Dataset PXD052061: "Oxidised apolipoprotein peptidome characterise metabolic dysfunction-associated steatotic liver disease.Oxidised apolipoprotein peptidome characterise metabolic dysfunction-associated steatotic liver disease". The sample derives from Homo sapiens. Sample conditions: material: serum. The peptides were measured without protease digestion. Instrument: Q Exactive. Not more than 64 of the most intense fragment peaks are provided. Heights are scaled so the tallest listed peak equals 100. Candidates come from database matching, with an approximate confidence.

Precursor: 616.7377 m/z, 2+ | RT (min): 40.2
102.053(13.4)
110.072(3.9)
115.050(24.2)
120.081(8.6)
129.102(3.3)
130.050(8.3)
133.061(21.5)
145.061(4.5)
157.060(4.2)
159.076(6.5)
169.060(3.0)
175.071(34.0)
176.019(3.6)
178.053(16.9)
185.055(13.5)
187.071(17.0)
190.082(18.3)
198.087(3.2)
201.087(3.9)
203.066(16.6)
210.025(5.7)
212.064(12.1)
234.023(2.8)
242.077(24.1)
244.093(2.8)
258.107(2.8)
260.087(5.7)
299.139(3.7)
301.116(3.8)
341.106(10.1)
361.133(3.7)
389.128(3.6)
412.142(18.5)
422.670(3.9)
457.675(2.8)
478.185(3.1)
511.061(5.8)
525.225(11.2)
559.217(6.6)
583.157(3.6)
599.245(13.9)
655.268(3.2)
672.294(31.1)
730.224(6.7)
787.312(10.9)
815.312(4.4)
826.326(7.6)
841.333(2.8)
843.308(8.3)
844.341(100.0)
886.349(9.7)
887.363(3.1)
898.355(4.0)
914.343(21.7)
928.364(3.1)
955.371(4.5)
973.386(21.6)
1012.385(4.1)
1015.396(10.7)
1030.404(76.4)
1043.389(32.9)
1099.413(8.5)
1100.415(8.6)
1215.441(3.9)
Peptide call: SDGEEGGGEPGAGGG, probability 90%
PTMs: none | Mass error: +1.6 ppm | Matched intensity: 62% | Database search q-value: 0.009 | Order taken from the database: S1-D2, E5-A12
Matched peaks: immonium E at 102.053 | y2-H2O at 115.050 | y2 at 133.061 | int. GE-CO at 159.076 | int. GE-H2O at 169.060 | a2 at 175.071 | b2-H2O at 185.055 | int. GE at 187.071 | y3 at 190.082 | b2 at 203.066 | b3-H2O at 242.077 | int. EGG at 244.093 | b3 at 260.087 | int. EGGG at 301.116 | a4 at 361.133 | b4 at 389.128 | y11-H2O at 826.326 | y11 at 844.341 | y12-H2O at 955.371 | y12 at 973.386 | y13-H2O at 1012.385 | a12 at 1015.396 | y13 at 1030.404 | b12 at 1043.389 | b13 at 1100.415